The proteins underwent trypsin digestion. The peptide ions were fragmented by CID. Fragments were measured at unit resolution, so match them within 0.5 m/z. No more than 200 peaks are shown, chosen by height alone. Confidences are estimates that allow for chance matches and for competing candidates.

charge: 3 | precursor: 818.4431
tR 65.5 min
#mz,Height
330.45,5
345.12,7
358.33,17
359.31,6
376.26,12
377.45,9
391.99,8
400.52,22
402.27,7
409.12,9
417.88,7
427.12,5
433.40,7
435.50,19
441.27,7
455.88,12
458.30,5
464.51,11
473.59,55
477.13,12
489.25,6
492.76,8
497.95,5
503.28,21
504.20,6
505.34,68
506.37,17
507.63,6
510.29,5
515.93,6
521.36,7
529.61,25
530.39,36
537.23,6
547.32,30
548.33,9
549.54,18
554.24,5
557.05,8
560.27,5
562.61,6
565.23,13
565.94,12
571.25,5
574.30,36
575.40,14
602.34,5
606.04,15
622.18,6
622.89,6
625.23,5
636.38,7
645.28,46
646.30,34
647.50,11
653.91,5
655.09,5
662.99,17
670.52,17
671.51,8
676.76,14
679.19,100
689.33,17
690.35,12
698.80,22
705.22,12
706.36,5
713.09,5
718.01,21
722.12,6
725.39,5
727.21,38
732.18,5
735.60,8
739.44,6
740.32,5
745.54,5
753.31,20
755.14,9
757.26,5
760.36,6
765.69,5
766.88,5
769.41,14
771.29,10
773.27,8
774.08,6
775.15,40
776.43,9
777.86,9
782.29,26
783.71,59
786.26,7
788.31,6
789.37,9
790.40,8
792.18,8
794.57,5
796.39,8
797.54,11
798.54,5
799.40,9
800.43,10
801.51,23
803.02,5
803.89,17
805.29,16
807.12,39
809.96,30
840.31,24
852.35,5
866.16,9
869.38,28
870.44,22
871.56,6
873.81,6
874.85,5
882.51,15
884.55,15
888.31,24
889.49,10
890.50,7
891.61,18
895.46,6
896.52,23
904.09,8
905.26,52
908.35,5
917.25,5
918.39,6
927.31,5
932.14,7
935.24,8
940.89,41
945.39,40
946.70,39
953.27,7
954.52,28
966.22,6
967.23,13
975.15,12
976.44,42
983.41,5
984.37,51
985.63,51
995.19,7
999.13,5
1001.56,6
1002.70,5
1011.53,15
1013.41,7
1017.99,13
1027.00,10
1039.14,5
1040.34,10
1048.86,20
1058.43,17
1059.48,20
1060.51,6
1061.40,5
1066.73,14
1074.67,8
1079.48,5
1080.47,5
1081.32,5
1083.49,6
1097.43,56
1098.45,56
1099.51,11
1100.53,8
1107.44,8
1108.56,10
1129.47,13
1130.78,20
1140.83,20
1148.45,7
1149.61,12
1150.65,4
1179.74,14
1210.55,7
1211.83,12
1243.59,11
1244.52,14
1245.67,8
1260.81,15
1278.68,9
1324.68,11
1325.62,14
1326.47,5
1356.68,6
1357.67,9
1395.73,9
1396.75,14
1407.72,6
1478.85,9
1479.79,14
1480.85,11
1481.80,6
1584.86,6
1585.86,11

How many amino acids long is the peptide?
20 residues in total.

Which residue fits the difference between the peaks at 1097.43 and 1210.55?
The observed gap, 113.12, agrees with the residue mass of leucine or isoleucine (L/I), 113.08.

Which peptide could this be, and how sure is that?
[TMT6plex]-QFPSQQIANILDSHAATLNR, near certain

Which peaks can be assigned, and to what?
503.28 [y4+] | 504.20 [y4+ isotope] | 505.34 [b2+] | 506.37 [b2+ isotope] | 574.30 [y5+ or a3+] | 602.34 [b3+] | 606.04 [y11++] | 645.28 [y6+] | 662.99 [y12++] | 679.19 [b10++] | 689.33 [b4+] | 698.80 [y13++] | 782.29 [y7+] | 789.37 [a5+] | 852.35 [y8-NH3+] | 869.38 [y8+] | 905.26 [b14++] | 940.89 [b15++] | 945.39 [b6+] | 975.15 [y18++] | 976.44 [b16++] | 984.37 [y9+] | 1058.43 [b7+] | 1097.43 [y10+] | 1129.47 [b8+] | 1210.55 [y11+] | 1243.59 [b9+] | 1324.68 [y12+] | 1356.68 [b10+] | 1395.73 [y13+] | 1584.86 [b12+]

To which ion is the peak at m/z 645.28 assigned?
The peak at m/z 645.28 belongs to y6+, i.e. the last 6 residues (AATLNR), charge 1+.

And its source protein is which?
Acetyl-CoA carboxylase 1 (ACACA, Q13085), residues 935 to 954.

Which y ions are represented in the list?
y4, y6, y7, y8, y9, y10, y11, y12, y13 and y18.